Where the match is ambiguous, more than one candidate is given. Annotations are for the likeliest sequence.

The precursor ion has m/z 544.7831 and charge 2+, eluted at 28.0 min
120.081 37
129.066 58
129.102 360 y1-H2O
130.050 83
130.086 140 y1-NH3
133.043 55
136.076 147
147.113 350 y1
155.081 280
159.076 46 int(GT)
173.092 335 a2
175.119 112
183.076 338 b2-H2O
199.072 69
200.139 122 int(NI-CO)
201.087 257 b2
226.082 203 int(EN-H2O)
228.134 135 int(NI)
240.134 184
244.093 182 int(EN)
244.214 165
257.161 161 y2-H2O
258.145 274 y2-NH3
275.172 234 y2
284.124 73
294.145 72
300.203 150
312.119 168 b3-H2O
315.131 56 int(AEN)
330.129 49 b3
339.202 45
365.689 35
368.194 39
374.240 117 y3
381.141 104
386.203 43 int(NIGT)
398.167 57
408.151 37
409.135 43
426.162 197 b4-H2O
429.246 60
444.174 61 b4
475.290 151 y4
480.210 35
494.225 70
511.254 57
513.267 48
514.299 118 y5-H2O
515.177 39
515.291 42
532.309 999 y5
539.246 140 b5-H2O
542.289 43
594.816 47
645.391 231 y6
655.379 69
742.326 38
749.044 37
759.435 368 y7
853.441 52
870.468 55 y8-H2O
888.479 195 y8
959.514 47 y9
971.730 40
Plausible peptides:
  EAENIGTVQK (high)
Modified residues: none
Monoisotopic mass: 1087.5510 Da
Error: +0.6 ppm
Bonds covered: 9 of 9
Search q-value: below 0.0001
Observed mass: 1087.552 Da
Order not fixed by the main ion series: none

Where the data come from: The sample was taken from Entamoeba histolytica HM-1:IMSS. Experimental condition: strain: HM-1:IMSS; material: trophozoites; genotype: empty vector (pEhEx-HA mock); treatment: DSP crosslinking; medium: BIS medium; extract: anti-HA co-immunoprecipitation eluate. Digestion: trypsin. Note that the instrument was Orbitrap Fusion Lumos.